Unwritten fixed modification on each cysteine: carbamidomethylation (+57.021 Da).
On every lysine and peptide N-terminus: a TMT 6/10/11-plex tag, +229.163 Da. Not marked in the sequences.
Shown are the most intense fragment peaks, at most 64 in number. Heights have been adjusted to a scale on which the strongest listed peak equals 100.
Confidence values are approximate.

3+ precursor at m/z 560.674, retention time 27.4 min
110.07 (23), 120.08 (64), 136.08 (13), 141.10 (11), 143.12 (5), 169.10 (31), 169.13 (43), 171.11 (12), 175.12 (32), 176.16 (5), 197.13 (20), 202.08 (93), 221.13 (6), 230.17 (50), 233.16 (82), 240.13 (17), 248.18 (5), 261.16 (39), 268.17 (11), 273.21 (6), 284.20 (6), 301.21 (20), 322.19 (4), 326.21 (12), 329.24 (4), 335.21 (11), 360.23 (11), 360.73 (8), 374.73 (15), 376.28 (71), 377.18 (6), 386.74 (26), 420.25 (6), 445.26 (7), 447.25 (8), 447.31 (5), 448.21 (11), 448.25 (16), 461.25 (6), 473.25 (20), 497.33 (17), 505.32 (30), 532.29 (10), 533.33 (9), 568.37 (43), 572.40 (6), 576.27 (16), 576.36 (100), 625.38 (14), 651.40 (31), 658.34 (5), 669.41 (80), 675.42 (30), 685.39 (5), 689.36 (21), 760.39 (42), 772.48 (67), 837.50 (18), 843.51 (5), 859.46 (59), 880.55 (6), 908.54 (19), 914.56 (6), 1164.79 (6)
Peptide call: APVATPAAPVAEK
Reliability: 0.40
Next best: APVATPAAVPAEK (prob. 0.35)
Two adjacent residues could be the other way round.
Measured neutral mass: 1679.000 Da
Fragment annotation (first sequence):
m/z 576.36: y(3)
m/z 669.41: b(5)
m/z 376.28: y(1)
m/z 772.48: y(5)
m/z 230.17: whole tag
m/z 568.37: b(4)
m/z 651.40: b(5)-H2O
m/z 505.32: y(2)
m/z 675.42: y(4)
m/z 386.74: y(5)++
m/z 301.21: b(1)
m/z 908.54: b(8)
m/z 837.50: b(7)
m/z 497.33: b(3)
m/z 240.13: int. PAA
m/z 268.17: int. PVA
m/z 914.56: y(7)
m/z 273.21: a(1)
m/z 880.55: a(8)
m/z 843.51: y(6)

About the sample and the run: Sample origin: Chryseobacterium sp. P567. Protein cleavage by trypsin. Acquisition: HCD on Orbitrap Exploris 480.